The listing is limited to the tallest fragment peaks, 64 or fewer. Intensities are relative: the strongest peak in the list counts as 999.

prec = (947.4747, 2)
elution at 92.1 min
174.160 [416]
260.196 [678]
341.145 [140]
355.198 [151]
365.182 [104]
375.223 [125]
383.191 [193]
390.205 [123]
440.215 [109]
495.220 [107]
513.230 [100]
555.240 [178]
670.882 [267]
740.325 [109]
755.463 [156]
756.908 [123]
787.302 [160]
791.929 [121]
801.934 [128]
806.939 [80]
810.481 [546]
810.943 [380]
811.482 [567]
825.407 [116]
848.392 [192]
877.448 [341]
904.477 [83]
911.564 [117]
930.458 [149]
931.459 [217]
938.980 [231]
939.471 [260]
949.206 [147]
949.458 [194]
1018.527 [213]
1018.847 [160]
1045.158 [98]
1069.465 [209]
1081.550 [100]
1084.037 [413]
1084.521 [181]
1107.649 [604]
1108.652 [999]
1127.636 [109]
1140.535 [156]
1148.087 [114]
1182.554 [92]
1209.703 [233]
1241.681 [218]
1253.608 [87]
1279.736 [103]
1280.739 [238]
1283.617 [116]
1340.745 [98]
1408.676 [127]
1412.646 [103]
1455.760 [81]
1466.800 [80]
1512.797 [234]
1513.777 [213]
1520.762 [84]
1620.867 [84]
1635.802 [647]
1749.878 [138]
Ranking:
1. GGC(cam)PGGEATPSLPPLLGGTR (confidence 60%)
2. other (confidence 40%)
Peak labels: 390.205 y4, 787.302 b9, 810.481 y8, 811.482 y8 isotope, 1107.649 y11, 1279.736 y13

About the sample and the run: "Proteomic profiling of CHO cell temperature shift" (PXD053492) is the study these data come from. organism=Cricetulus griseus. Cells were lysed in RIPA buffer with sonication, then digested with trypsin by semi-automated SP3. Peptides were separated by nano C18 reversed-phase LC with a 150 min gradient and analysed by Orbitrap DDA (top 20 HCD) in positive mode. Sample conditions: strain: CHO-K1 (monoclonal antibody producing); material: cells; medium: SFM-II; treatment: 37 °C (no shift). The sample was digested using trypsin. The instrument in this experiment was Orbitrap Eclipse; ions were fragmented by HCD.